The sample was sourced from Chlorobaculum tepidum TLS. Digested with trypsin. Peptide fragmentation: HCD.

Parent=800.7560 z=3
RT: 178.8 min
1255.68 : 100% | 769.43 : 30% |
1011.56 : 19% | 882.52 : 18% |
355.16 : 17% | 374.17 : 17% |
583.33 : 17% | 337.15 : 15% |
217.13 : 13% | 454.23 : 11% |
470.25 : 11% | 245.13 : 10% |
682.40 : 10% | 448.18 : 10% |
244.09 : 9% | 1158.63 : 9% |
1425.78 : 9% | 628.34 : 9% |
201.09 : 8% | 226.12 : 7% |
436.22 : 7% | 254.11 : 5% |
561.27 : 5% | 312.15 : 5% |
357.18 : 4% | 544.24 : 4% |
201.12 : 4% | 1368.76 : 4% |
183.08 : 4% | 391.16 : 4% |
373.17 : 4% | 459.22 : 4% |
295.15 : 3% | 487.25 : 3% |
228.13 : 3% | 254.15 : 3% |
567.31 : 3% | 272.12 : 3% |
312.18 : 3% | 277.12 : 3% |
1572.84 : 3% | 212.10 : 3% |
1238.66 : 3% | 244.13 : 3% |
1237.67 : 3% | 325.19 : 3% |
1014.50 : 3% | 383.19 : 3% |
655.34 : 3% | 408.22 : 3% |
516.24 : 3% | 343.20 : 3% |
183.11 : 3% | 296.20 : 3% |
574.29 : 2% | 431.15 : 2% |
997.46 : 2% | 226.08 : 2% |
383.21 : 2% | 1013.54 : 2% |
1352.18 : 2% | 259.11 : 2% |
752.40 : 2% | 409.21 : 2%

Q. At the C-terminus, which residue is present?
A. That is arginine (R).

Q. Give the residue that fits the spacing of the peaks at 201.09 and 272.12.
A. That is a gap of 71.03, so it matches alanine (A) (residue mass 71.04).

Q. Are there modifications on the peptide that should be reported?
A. No, there is none to report.

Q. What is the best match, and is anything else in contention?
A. EAATVLNEFGIPFEISVISAHR
Confidence: firm, 99%
Other contenders: none

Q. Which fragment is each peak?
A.
312.18,y2
383.21,y3
470.25,y4
583.33,y5
682.40,y6
769.43,y7
882.52,y8
1011.56,y9
1158.63,y10
1255.68,y11
628.34,y11²⁺
1368.76,y12
1425.78,y13
1572.84,y14
201.09,b2
272.12,b3
373.17,b4
295.15,y2-NH3
752.40,y7-NH3
1237.67,y11-H2O
1238.66,y11-NH3
183.08,b2-H2O
254.11,b3-H2O
355.16,b4-H2O
454.23,b5-H2O
567.31,b6-H2O
244.13,a3
183.11,internal-TV-H2O
201.12,internal-TV
217.13,internal-PF-CO
226.08,internal-NE-H2O
228.13,internal-LN
244.09,internal-NE
245.13,internal-PF
259.11,internal-EF-H2O
277.12,internal-EF
343.20,internal-AATV
357.18,internal-LNE
374.17,internal-PFE
391.16,internal-NEF
448.18,internal-NEFG
487.25,internal-IPFE
574.29,internal-PFEIS

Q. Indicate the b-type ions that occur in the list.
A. b2, b3 and b4.

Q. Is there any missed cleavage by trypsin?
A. No, none.

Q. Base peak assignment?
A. m/z 1255.68 = y11; the last 11 residues (PFEISVISAHR), charge 1+.